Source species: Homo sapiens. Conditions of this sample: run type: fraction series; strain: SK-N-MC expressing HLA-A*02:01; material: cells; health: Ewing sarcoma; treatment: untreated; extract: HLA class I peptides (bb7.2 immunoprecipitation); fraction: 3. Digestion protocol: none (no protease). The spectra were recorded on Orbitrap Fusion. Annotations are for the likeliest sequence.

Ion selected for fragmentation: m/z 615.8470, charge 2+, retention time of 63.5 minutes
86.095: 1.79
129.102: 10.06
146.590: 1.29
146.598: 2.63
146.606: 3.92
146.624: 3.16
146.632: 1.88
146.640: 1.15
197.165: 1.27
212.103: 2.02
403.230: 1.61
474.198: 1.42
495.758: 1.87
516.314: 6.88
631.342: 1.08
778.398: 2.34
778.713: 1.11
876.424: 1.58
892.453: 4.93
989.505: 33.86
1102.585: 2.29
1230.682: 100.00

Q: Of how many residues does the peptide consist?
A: It contains 10 residues.

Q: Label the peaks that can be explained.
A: 1230.682 prec, 989.505 y8, 516.314 y4, 892.453 y7, 1102.585 y9, 86.095 Imm-L/I, 474.198 int PNFD, 631.342 y5

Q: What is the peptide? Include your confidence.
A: KIPNFDVREI - 99%

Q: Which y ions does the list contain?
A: y4, y5, y7, y8 and y9.

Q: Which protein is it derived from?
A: DNA topoisomerase 2-alpha (TOP2A, P11388), residues 863 to 872.

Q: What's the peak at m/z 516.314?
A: The peak at m/z 516.314 comes from y4, that is, the last 4 residues (VREI), charge 1+.

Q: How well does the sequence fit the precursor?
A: Calculation gives m/z 615.8457, hence an error of +2.1 ppm.